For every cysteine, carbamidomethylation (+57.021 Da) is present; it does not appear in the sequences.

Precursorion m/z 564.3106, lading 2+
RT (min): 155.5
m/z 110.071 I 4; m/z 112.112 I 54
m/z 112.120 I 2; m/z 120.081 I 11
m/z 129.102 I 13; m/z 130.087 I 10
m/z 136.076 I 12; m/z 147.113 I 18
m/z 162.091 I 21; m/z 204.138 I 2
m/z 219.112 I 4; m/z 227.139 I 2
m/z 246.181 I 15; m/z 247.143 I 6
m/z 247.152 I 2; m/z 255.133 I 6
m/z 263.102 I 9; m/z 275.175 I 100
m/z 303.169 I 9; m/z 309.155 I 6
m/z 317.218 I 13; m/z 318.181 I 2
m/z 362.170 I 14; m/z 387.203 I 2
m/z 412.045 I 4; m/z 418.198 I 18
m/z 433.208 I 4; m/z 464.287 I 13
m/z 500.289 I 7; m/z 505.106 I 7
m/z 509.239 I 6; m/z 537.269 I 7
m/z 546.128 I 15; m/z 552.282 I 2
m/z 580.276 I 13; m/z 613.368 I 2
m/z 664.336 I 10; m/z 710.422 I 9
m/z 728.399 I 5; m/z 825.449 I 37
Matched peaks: 147.11 y1 +K, 246.18 y2 +V, 317.22 y3 +A, 464.29 y4 +F, 710.42 y6 +FV, 825.45 y7 +D, 303.17 b2 +(+26)-YL, 418.20 b3 +D, 664.34 b5 +FV, 129.10 y1-18, 130.09 y1-17, 162.09 a1, 275.18 a2, 219.11 internal FA, 247.14 internal FV, 263.10 internal DF, 318.18 internal VFA, 362.17 internal DFV, 509.24 internal DFVF, 120.08 F immonium, 136.08 Y immonium
Ranked matches: {"(+26)-YLDFVFAVK": "85%"}
Cleavages seen: 6 of 8 | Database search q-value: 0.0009 | Source protein: Lysosome-associated membrane glycoprotein 2 (LAMP2, P13473) | Location: 281-289 | Organism: Homo sapiens | Order not fixed by the main ion series: Y1-L2, F4-V5

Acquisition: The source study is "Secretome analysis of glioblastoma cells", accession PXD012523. Taxon: Homo sapiens. Recorded for this sample: strain: LN308 glioblastoma cell line; material: conditioned medium (secretome); medium: serum-free DMEM; extract: ethanol-precipitated proteins, tryptic digest. Proteolysis was carried out with trypsin. The spectra were recorded on Q Exactive.